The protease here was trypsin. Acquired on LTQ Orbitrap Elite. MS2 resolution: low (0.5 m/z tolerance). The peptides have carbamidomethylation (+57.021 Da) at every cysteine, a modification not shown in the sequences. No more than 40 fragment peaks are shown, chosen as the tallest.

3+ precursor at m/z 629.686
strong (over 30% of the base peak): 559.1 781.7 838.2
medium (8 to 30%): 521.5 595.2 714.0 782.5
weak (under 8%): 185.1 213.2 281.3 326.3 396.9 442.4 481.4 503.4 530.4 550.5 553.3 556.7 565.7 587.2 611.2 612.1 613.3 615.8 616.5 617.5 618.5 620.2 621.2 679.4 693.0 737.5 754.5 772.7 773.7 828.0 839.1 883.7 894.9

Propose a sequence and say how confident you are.
- VLLPQNSHDPAVLNTLR (almost certain)

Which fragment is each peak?
185.1 [a2], 213.2 [b2], 326.3 [b3], 442.4 [y8++], 503.4 [y4], 521.5 [y14+++], 559.1 [y15+++], 612.1 [y11++], 616.5 [y5], 617.5 [y5 M+1], 781.7 [y14++], 838.2 [y15++], 883.7 [y8], 894.9 [y16++]

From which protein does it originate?
Flagellar attachment zone protein 1 conserved domain-containing protein (Tb07.28B13.760, Q57WE8), residues 80 to 96.

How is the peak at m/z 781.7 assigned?
The peak at m/z 781.7 is the ion y14++, which here means the last 14 residues (PQNSHDPAVLNTLR), charge 2+.

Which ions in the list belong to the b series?
b2 and b3.